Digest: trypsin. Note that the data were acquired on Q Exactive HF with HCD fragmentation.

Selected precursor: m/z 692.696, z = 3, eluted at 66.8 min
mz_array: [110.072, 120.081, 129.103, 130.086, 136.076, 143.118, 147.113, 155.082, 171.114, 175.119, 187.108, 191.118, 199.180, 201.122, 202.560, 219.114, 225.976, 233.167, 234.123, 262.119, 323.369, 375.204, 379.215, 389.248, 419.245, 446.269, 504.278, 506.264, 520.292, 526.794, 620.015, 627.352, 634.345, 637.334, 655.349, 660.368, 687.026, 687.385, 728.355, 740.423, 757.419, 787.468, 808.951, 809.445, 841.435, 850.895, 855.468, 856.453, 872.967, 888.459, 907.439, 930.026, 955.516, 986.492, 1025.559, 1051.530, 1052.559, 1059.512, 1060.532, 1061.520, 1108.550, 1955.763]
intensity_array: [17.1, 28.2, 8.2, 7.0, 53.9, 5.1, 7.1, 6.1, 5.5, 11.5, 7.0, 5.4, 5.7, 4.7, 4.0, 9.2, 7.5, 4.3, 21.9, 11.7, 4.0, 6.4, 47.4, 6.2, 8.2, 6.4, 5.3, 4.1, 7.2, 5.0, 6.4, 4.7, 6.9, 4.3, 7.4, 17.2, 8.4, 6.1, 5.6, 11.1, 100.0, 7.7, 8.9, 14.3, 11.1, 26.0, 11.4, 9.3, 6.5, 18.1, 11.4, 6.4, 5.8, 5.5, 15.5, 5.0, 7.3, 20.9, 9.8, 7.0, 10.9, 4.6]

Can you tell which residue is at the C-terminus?
Arginine, symbol R.

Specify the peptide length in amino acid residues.
20 residues in total.

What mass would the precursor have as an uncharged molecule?
2075.066 Da, i.e. (m/z − 1.00728) × 3.

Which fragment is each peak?
y1 (175.119), y3 (389.248), y4 (504.278), y6 (660.368), y7 (757.419), y7++ (379.215), y8 (888.459), y9 (1051.530), y10 (1108.550), b2 (171.114), b7 (627.352), b8 (740.423), b9 (855.468), b11 (1025.559), a2 (143.118), prec-NH3+++ (687.026), PG internal (155.082), imm. Y (136.076)

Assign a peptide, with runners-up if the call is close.
VASQVAALDLGYMPGVDTIR
Chance of being right: 0.99

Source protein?
NADH-ubiquinone oxidoreductase 75 kDa subunit, mitochondrial (F2P81_021129, A0A6A4S4Z4), residues 543 to 562; it is shared, with other genes numbering 2.

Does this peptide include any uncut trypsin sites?
No, none.

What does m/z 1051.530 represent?
The ion observed at m/z 1051.530 is y9. It represents the last 9 residues (YMPGVDTIR), charge 1+.

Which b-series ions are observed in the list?
b2, b7, b8, b9 and b11.